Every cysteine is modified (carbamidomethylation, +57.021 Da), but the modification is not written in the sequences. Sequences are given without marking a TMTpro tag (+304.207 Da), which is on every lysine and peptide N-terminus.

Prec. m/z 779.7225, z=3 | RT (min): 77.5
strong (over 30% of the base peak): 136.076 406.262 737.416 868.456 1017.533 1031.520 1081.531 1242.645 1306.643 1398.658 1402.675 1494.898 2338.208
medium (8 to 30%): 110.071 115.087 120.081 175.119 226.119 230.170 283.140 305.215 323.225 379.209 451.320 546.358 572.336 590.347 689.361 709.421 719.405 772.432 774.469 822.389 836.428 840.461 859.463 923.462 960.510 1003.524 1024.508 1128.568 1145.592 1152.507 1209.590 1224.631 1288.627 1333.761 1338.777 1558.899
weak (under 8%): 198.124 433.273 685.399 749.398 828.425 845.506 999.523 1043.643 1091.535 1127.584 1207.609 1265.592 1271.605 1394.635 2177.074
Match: TPSFMYPQGTSSSQM(ox)VLR (99%)
Calculated monoisotopic mass: 2336.1465 Da
Matched intensity: 66%
Protein match: Neurofascin (Nfasc, P97685)
Residues: 243-260
Stretches of unproven order: P2-S3, S13-L17
Assignments:
imm. F: 120.081
imm. Y: 136.076
y1: 175.119
int(PQ-CO): 198.124
int(PQ): 226.119
int(PQG): 283.140
whole tag: 305.215
b1: 406.262
b3-H2O: 572.336
b3: 590.347
y6-CH4SO: 685.399
a4: 709.421
b4-H2O: 719.405
b4: 737.416
y6: 749.398
y7-CH4SO: 772.432
y7: 836.428
a5: 840.461
y8-CH4SO: 859.463
b5: 868.456
y8: 923.462
y9-CH4SO: 960.510
a6: 1003.524
y10-CH4SO: 1017.533
y9: 1024.508
b6: 1031.520
y10: 1081.531
b7: 1128.568
y11-CH4SO: 1145.592
y11: 1209.590
y12-CH4SO: 1242.645
y12-H2O: 1288.627
y12: 1306.643

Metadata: Source species: Rattus norvegicus. Sample conditions: material: hippocampus; time: young adult (8 weeks old at start); tmt mix: ethanol gavage and water gavage rats; fraction: 9. Digestion: trypsin. Spectra from Q Exactive HF.